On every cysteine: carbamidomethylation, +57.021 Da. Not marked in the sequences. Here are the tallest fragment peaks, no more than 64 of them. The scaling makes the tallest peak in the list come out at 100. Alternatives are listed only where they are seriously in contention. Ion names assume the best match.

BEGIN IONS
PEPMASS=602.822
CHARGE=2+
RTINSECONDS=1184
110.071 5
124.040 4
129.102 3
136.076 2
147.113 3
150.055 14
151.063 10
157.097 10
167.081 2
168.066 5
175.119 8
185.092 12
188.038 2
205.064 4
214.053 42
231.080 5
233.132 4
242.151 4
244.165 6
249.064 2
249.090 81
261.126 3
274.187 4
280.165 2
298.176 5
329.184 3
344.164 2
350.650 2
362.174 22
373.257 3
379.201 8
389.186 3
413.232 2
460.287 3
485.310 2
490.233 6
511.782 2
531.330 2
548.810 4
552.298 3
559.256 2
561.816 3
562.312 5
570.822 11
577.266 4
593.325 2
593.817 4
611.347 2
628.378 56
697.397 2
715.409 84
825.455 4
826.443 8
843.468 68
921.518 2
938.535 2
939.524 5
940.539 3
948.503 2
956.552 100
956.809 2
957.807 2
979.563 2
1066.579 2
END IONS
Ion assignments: 175.119 -> y(1), 274.187 -> y(2), 373.257 -> y(3), 460.287 -> y(4), 531.330 -> y(5), 628.378 -> y(6), 715.409 -> y(7), 843.468 -> y(8), 956.552 -> y(9), 552.298 -> y(10)++, 249.090 -> b(2), 362.174 -> b(3), 490.233 -> b(4), 577.266 -> b(5), 611.347 -> y(6)-NH3, 697.397 -> y(7)-H2O, 825.455 -> y(8)-H2O, 826.443 -> y(8)-NH3, 413.232 -> y(8)-H2O++, 938.535 -> y(9)-H2O, 939.524 -> y(9)-NH3, 185.092 -> b(2)-CH4SO, 231.080 -> b(2)-H2O, 298.176 -> b(3)-CH4SO, 344.164 -> b(3)-H2O, 559.256 -> b(5)-H2O, 570.822 -> prec-CH4SO++, 593.817 -> prec-H2O++, 233.132 -> internal M[+15.9949]L-CO, 242.151 -> internal LQ, 261.126 -> internal M[+15.9949]L, 329.184 -> internal LQS, 389.186 -> internal M[+15.9949]LQ
Potential peptides:
1) TM[+15.9949]LQSPASVVR: high
Molecular formula: C50H89N15O17S
Calculated mass: 1203.6282 Da
Explained intensity: 77%
Bonds covered: 10 of 10
Precursor neutral mass: 1203.629 Da
Residues the ladder does not order: none

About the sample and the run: Species: Scophthalmus maximus. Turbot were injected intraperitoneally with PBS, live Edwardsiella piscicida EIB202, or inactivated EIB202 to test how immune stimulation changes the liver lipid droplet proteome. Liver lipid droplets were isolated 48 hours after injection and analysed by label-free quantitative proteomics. Enzyme used for proteolysis: trypsin. Instrument = Q Exactive HF; fragmentation = HCD.